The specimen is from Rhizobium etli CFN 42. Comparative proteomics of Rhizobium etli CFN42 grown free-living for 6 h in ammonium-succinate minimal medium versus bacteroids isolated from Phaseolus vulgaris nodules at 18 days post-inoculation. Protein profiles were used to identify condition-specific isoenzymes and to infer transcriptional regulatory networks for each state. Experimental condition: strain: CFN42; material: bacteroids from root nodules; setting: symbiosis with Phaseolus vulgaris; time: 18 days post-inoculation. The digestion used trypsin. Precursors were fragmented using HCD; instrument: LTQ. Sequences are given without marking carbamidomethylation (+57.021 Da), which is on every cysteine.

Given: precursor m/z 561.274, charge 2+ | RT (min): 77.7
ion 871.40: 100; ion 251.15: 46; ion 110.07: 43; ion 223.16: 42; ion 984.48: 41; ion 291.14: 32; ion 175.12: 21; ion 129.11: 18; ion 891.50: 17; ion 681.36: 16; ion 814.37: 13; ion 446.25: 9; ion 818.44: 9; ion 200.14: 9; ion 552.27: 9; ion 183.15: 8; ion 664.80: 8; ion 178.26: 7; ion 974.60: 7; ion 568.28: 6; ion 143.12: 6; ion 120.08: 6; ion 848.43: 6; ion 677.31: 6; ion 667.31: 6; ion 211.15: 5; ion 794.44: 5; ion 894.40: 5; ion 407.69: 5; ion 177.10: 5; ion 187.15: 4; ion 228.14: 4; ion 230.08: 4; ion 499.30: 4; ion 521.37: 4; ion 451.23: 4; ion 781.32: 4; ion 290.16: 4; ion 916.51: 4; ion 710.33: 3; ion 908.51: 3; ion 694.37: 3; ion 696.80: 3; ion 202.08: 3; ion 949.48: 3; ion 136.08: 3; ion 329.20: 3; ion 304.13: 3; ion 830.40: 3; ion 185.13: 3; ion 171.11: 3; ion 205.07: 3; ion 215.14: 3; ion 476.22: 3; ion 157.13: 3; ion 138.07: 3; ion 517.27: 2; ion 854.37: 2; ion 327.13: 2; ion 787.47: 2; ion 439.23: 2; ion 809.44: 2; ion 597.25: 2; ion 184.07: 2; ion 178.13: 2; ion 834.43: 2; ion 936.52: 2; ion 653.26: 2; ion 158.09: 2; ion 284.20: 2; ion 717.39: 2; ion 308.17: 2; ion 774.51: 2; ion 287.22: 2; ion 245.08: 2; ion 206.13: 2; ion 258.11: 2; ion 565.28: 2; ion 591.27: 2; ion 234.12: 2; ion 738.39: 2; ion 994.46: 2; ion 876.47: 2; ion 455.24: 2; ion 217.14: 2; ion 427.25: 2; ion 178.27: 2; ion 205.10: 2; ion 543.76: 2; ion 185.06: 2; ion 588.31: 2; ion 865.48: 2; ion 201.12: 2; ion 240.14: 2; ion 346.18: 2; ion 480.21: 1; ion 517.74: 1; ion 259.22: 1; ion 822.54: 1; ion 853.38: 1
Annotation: 110.07 -> immonium H, 120.08 -> immonium F, 143.12 -> internal-LG-CO, 158.09 -> y1-NH3, 171.11 -> internal-LG, 175.12 -> y1, 177.10 -> internal-GF-CO, 205.10 -> internal-GF, 223.16 -> a2, 251.15 -> b2, 290.16 -> b3-H2O, 308.17 -> b3, 427.25 -> a4, 451.23 -> y3, 455.24 -> b4, 552.27 -> precursor-H2O++, 667.31 -> y5, 814.37 -> y6, 853.38 -> y7-H2O, 854.37 -> y7-NH3, 871.40 -> y7, 984.48 -> y8
Top candidate: HLGFSEFER (very strong, 99%)
Calculated monoisotopic mass: 1120.5302 Da | Share of listed intensity explained: 53% | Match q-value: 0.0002 | From protein: Probable acetyltransferase protein (RHE_CH01554, Q2K9Y0) | Location: 181-189